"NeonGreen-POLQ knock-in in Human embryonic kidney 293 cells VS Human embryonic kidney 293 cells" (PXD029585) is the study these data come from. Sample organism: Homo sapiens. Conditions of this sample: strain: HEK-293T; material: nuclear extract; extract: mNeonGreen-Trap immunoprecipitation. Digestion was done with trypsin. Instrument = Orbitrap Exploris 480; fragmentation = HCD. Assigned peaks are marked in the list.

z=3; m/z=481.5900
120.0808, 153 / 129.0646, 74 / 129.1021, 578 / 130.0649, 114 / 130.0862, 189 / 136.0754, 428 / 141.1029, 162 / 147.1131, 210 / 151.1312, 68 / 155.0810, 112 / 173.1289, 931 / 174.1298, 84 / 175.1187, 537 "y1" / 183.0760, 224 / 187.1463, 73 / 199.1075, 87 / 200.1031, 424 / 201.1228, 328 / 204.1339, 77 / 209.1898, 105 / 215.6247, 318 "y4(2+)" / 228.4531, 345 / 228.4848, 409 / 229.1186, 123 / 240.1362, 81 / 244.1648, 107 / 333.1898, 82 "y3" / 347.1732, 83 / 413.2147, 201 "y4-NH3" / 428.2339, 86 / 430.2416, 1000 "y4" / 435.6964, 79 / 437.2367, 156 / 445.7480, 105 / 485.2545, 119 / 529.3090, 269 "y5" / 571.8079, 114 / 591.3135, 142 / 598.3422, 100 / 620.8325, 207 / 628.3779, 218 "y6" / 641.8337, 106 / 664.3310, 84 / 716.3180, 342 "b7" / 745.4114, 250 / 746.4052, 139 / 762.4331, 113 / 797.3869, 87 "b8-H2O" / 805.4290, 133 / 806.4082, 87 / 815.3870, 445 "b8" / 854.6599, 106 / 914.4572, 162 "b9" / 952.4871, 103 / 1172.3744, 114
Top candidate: KNEESGAVVVPGTR, probability 0.90
Chemical formula: C60H103N19O22
Calculated monoisotopic mass: 1441.7525 Da
Share of listed intensity explained: 32%
Taxon: Homo sapiens
Order not fixed by the main ion series: K1-A7, G12-T13